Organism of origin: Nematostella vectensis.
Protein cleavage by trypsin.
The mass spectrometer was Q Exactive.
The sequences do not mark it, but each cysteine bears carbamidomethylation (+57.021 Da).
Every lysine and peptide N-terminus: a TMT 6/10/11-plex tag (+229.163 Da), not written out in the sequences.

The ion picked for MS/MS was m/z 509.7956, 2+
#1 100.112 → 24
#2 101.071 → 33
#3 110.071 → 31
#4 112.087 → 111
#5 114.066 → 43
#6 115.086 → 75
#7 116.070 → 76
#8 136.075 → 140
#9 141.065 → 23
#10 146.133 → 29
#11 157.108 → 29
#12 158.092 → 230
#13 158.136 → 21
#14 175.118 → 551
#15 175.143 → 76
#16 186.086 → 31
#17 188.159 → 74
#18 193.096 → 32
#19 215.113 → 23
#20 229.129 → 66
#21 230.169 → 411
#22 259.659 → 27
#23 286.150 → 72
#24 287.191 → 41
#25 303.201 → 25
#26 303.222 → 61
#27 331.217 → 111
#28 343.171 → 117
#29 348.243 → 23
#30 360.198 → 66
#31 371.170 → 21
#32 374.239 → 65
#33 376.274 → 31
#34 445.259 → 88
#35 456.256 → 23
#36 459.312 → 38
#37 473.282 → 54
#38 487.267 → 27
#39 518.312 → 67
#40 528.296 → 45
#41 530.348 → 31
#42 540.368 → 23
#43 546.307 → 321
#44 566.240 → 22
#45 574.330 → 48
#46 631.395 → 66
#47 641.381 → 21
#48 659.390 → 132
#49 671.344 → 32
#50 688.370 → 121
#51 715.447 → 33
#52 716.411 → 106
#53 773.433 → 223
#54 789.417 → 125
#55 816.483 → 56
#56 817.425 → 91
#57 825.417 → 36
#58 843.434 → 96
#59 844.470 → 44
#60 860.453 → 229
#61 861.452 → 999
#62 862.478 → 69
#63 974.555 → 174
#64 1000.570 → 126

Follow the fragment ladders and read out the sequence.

The precursor ion at m/z 509.7956 carries charge 2+, so its neutral mass is 1017.577 Da.

y ions in order from the C-terminus, measured from water plus a proton (19.018):
y1 175.118: +156.100 = R
y? 360.198: +185.080 = a gap that fits A + N, or G + Q (order open)
y? 473.282: +113.084 = L/I
y? 574.330: +101.048 = T
y? 688.370: +114.040 = N
Beyond the last y ion, up to the whole peptide (MH+): 330.21 = T with the terminal +229.16

Start at 1.007 (a proton) and follow the b series from the N-terminus:
b1 331.217: +330.210 = T with the terminal +229.16
b2 445.259: +114.042 = N
b3 546.307: +101.048 = T
b4 659.390: +113.083 = L/I
b5 716.411: +57.021 = G
b6 773.433: +57.022 = G
b7 844.470: +71.037 = A
End of the b ladder to MH+ - H2O: 156.10 = R

Spectrum assigned to TNTIGGAR (calc. 1017.577 Da). The ladders do not distinguish L from I.

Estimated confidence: 0.99
Fragment ions:
* 112.087 = imm(R-NH3)
* 157.108 = y1-H2O
* 158.092 = y1-NH3
* 175.118 = y1
* 186.086 = int(GGA)
* 229.129 = y2-NH3
* 230.169 = whole tag
* 286.150 = y3-NH3
* 303.222 = a1
* 331.217 = b1
* 343.171 = y4-NH3
* 360.198 = y4
* 445.259 = b2
* 456.256 = y5-NH3
* 473.282 = y5
* 518.312 = a3
* 528.296 = b3-H2O
* 546.307 = b3
* 574.330 = y6
* 631.395 = a4
* 641.381 = b4-H2O
* 659.390 = b4
* 671.344 = y7-NH3
* 688.370 = y7
* 716.411 = b5
* 773.433 = b6
* 844.470 = b7